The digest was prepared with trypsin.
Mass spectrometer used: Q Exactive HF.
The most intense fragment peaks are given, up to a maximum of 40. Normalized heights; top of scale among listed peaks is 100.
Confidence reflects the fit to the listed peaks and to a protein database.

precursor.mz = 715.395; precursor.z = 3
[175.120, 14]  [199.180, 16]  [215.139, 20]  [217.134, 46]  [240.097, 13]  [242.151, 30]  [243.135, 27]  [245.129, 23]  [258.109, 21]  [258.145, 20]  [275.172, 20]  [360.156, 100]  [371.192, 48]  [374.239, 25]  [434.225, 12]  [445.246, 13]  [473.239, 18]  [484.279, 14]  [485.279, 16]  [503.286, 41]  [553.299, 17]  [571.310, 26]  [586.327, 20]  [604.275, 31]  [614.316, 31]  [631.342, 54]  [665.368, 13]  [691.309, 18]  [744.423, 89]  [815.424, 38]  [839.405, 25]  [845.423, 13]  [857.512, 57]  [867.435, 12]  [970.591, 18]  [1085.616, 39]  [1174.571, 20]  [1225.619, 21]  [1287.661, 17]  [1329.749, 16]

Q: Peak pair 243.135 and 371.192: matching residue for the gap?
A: The difference is 128.057, which corresponds to glutamine (Q), residue mass 128.059.

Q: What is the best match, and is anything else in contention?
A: IEQLSPFPFDLLLQEVQK [near certain]

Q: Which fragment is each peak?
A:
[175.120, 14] [none]  [199.180, 16] [none]  [215.139, 20] [a2]  [217.134, 46] [internal PF-CO]  [240.097, 13] [internal EQ-H2O]  [242.151, 30] [internal QL]  [243.135, 27] [b2]  [245.129, 23] [internal PF]  [258.109, 21] [internal EQ]  [258.145, 20] [y2-NH3]  [275.172, 20] [y2]  [360.156, 100] [internal PFD]  [371.192, 48] [b3]  [374.239, 25] [y3]  [434.225, 12] [none]  [445.246, 13] [internal LSPF]  [473.239, 18] [internal PFDL]  [484.279, 14] [b4]  [485.279, 16] [y4-H2O]  [503.286, 41] [y4]  [553.299, 17] [b5-H2O]  [571.310, 26] [b5]  [586.327, 20] [internal PFDLL]  [604.275, 31] [internal PFPFD]  [614.316, 31] [y5-NH3]  [631.342, 54] [y5]  [665.368, 13] [y11 2+]  [691.309, 18] [none]  [744.423, 89] [y6]  [815.424, 38] [b7]  [839.405, 25] [none]  [845.423, 13] [none]  [857.512, 57] [y7]  [867.435, 12] [none]  [970.591, 18] [y8]  [1085.616, 39] [y9]  [1174.571, 20] [b10]  [1225.619, 21] [none]  [1287.661, 17] [b11]  [1329.749, 16] [y11]

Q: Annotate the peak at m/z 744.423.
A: The ion at m/z 744.423 is y6, corresponding to the last 6 residues (LQEVQK), charge 1+.

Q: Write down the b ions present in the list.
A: b2, b3, b4, b5, b7, b10 and b11.

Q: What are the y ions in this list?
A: y2, y3, y4, y5, y6, y7, y8, y9 and y11.